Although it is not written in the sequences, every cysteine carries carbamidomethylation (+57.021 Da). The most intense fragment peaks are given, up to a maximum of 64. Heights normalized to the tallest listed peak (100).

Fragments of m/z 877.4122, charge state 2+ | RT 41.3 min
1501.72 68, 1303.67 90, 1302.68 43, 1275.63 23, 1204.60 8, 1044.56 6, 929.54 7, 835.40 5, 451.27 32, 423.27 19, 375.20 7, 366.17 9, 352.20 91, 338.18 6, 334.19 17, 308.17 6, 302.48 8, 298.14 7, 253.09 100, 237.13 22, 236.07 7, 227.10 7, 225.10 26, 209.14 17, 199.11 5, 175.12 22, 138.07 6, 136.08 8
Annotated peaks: 253.09 is b2, 1501.72 is y13, 225.10 is a2, 1275.63 is y11, 175.12 is y1, 1204.60 is y10, 375.20 is y3, 929.54 is y8, 298.14 is int(PEA), 1044.56 is y9
Sequence: DHPEACDNTLLIAER
ID confidence: 99%
PTMs: only the fixed ones; Chemical formula: C72H116N22O27S; Calculated mass: 1752.8101 Da; Share of listed intensity explained: 41%; Bonds covered: 7 of 14; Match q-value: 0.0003; Stretches of unproven order: D1-H2, P3-E4, N8-I12, A13-E14

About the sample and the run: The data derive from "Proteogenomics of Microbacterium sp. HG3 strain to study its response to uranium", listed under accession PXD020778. The sample was sourced from Microbacterium sp. Sample conditions: strain: HG3. The peptides come from proteins digested with trypsin. Instrument of acquisition: Q Exactive HF.